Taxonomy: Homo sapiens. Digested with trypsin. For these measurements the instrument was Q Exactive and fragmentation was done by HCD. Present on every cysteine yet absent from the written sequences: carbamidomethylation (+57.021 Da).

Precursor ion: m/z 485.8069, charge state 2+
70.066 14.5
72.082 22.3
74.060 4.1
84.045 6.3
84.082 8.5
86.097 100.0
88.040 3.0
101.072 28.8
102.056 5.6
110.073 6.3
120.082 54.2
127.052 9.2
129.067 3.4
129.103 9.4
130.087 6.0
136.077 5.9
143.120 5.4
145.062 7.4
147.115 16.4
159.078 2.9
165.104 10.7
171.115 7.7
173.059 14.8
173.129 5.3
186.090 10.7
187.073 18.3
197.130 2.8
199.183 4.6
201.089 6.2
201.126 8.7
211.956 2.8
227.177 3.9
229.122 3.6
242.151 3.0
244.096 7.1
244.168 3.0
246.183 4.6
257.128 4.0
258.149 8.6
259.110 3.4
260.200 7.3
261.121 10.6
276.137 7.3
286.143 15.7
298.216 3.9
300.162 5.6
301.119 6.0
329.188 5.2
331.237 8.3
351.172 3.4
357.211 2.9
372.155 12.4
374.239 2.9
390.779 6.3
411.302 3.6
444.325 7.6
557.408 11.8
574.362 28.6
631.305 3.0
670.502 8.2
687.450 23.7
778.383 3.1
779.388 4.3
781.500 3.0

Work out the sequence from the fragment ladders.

The precursor, m/z 485.8069 with charge state 2+, has neutral mass 969.599 Da.

The y ions, taken from the C-terminus, build up from water plus a proton (19.018):
y1 147.115: +128.097 = K
y2 260.200: +113.085 = L/I
y3 331.237: +71.037 = A
y4 444.325: +113.088 = L/I
y5 557.408: +113.083 = L/I
y6 670.502: +113.094 = L/I
End of the y ladder to MH+: 300.10 = possibly H + Y, or N + W (order not shown)

b ladder from the N-terminus, baseline proton = 1.007:
b2 173.059: +172.052 = possibly D + G (order not shown)
b3 301.119: +128.060 = Q

These singly charged ions give only part of the sequence: (172.052 Da)QLLLALK. Mass does not tell L from I, so L stands for either.

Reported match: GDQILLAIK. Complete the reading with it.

- GD: calculated 172.048, observed 172.052
The peptide's calculated mass is 969.586 Da.

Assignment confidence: firm, 99%
Explained peaks: 147.12 = y1, 260.20 = y2, 331.24 = y3, 444.33 = y4, 557.41 = y5, 670.50 = y6, 173.06 = b2, 301.12 = b3, 129.10 = y1-H2O, 130.09 = y1-NH3, 145.06 = a2, 298.22 = internal LLA, 411.30 = internal ILLA, 84.05 = immonium Q-NH3, 84.08 = immonium K-NH3, 86.10 = immonium L/I, 88.04 = immonium D, 101.07 = immonium Q